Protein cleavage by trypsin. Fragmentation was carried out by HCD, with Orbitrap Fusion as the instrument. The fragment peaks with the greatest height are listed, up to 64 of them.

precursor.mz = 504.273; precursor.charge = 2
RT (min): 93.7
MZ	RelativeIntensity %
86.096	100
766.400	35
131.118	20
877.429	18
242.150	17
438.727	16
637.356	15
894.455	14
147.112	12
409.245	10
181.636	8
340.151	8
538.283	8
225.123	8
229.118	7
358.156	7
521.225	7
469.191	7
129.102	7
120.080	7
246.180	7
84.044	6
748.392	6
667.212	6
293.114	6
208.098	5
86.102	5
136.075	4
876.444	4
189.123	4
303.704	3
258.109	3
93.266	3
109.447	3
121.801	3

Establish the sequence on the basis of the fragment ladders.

Given a precursor m/z of 504.273 and a charge of 2+, the neutral mass equals 1006.531 Da.

y ladder, read from the C-terminal end, beginning with water plus a proton (19.018):
y1 147.112: +128.094 = K
y2 246.180: +99.068 = V
y3 409.245: +163.065 = Y
y4 538.283: +129.038 = E
y5 637.356: +99.073 = V
y6 766.400: +129.044 = E
y7 894.455: +128.055 = Q
From the end of the y ladder to the whole peptide (MH+): 113.08 = L/I

The assignment is IQEVEYVK, and calculation gives its mass as 1006.534 Da. The masses do not tell L from I, so that choice is not read from the ladders.

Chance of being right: 99%
Interpreted peaks:
147.11: y1
246.18: y2
409.25: y3
538.28: y4
637.36: y5
766.40: y6
894.46: y7
242.15: b2
129.10: y1-H2O
748.39: y6-H2O
876.44: y7-H2O
877.43: y7-NH3
438.73: y7-H2O(2+)
225.12: b2-NH3
229.12: internal EV
258.11: internal QE
293.11: internal EY
521.23: internal EVEY
84.04: E-H2O immonium
86.10: L/I immonium
136.08: Y immonium